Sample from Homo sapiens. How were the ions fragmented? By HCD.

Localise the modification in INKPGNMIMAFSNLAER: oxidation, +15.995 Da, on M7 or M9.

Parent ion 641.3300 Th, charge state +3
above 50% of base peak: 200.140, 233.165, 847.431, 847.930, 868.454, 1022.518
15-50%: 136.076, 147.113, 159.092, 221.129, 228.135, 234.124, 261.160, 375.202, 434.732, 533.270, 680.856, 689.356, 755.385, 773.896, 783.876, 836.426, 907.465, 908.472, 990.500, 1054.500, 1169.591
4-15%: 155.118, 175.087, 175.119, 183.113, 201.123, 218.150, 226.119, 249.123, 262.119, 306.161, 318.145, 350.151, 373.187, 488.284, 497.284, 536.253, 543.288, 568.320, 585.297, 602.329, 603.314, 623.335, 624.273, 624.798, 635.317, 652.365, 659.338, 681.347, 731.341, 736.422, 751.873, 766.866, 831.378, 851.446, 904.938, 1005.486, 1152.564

Checked against b8++ at 434.732, b7 at 755.385 and y9 at 1054.500: M9 fits, no fit for M7. The site is M9: INKPGNMIM[Oxidation]AFSNLAER.

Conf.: 99%
Matched peaks: 175.12 y1, 200.14 a2, 228.14 b2, 375.20 y3, 434.73 b8++, 488.28 y4, 585.30 y5-NH3, 602.33 y5, 635.32 prec-H2O+++, 689.36 y6, 751.87 y14-CH4SO++, 755.39 b7, 783.88 y14++, 836.43 y7, 847.93 y15++, 851.45 b8-NH3, 904.94 y16++, 907.47 y8, 990.50 y9-CH4SO, 1054.50 y9